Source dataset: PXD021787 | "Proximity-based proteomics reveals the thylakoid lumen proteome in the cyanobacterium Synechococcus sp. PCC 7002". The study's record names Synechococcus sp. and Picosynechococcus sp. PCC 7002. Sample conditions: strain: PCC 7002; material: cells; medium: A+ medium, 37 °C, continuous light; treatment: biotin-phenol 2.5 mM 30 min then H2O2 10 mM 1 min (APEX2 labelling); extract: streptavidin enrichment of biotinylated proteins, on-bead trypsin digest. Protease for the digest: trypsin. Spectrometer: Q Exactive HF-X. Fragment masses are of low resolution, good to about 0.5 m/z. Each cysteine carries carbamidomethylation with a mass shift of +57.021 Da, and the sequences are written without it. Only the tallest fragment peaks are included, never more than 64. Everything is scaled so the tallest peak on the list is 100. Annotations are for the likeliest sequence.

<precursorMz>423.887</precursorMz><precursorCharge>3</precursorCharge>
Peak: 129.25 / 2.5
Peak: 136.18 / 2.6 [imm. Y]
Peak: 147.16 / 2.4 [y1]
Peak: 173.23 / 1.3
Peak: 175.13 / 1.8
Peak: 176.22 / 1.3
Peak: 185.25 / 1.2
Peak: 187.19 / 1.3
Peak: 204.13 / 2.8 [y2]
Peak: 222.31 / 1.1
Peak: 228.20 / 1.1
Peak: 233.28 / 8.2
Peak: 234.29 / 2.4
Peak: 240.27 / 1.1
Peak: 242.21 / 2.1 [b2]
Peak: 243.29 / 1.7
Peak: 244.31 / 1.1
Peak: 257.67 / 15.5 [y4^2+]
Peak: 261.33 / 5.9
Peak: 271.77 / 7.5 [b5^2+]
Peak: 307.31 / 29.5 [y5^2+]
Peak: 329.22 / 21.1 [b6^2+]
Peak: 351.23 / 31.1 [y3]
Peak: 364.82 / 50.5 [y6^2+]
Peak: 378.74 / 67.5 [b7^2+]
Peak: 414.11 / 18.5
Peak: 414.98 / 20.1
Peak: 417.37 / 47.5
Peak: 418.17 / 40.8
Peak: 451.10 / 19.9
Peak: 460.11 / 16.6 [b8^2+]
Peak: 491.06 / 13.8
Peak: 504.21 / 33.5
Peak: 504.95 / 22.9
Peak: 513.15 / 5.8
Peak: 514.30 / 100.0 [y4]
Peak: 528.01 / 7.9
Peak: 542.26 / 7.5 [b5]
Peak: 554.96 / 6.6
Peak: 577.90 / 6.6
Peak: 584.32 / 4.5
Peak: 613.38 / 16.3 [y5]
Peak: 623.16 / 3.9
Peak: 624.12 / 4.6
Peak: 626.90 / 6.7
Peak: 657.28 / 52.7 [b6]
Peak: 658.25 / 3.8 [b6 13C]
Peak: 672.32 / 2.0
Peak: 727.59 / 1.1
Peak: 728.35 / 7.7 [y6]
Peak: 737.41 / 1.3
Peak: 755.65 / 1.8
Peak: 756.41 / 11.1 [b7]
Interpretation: KLNEGDVYFGK
Estimated probability: 99%
Modified residues: none
Elemental formula: C58H88N14O18
Calculated monoisotopic mass: 1268.6401 Da
Intensity explained: 60%
Bond coverage: 7 of 10
Source protein: Polyribonucleotide nucleotidyltransferase (pnp, B1XJU0)
Measured neutral mass: 1268.639 Da